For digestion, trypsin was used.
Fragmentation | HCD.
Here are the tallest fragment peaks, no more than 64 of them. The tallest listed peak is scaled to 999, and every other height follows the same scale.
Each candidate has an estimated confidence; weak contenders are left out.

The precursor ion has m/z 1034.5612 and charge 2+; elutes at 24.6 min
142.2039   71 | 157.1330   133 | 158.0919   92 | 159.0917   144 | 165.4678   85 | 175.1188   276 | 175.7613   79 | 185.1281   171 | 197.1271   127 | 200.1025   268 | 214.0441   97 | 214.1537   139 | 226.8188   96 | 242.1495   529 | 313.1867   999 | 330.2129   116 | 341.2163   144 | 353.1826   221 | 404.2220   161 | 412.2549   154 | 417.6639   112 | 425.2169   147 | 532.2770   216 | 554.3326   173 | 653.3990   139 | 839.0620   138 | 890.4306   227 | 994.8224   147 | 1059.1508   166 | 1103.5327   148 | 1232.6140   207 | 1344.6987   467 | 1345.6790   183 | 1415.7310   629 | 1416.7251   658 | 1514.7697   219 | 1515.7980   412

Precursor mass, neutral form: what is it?
It is 2067.108 Da, since (m/z − 1.00728) × 2 gives that value.

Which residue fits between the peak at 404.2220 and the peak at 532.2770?
The step is 128.0550; glutamine (Q) has residue mass 128.0586 and matches it.

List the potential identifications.
1. LAQLQVAIQNVTQEQTQR, confident, 99%

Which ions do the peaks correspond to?
y1 = 175.1188, y3 = 404.2220, y4 = 532.2770, y7 = 890.4306, y9 = 1103.5327, y11 = 1344.6987, y12 = 1415.7310, y13 = 1514.7697, b2 = 185.1281, b3 = 313.1867, b5 = 554.3326, b6 = 653.3990, y1-NH3 = 158.0919, a2 = 157.1330, int(AQ) = 200.1025, int(QL-CO) = 214.1537, int(QL) = 242.1495, int(LQV) = 341.2163, int(LQVA) = 412.2549, y12 13C = 1416.7251

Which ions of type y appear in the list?
y1, y3, y4, y7, y9, y11, y12 and y13.

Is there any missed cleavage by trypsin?
No, none.

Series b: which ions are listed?
b2, b3, b5 and b6.